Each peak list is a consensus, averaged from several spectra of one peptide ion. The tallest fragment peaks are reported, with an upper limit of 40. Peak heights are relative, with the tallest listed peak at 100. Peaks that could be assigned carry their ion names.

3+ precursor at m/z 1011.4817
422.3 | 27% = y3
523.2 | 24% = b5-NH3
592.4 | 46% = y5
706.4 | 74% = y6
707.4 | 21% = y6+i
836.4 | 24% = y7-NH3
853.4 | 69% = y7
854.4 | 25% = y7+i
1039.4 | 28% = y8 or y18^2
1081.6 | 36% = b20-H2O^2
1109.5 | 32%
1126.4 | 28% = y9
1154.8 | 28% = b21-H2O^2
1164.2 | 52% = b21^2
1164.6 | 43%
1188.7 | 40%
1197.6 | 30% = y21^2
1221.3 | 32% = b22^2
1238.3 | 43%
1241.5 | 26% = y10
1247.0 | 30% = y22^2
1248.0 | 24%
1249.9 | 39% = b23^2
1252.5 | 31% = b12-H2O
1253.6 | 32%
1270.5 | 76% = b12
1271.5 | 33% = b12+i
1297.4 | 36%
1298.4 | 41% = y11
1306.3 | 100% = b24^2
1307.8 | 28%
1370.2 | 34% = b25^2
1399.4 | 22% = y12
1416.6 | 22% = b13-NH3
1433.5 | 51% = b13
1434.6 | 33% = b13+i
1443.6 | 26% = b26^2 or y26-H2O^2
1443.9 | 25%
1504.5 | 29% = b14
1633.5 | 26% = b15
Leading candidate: QIQGLVDSNTTLYAETGDSWFNGLQM[+15.9949]K [99%]
Modifications: oxidation on M26
Elemental formula: C132H202N34O46S
Theoretical neutral mass: 3031.4233 Da
Share of listed intensity explained: 79%
Bond coverage: 15 of 26
From protein: Probable pyruvate decarboxylase Pdc101 (pdc101, Q92345)
Residues: 379-405
Species: Schizosaccharomyces pombe
Residues the ladder does not order: Q1-L5, D7-L12, S19-W20, M26-K27

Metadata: Taxonomy: Schizosaccharomyces pombe. For these spectra the fragmentation method was CID. Fragment masses are of low resolution, good to about 0.5 m/z.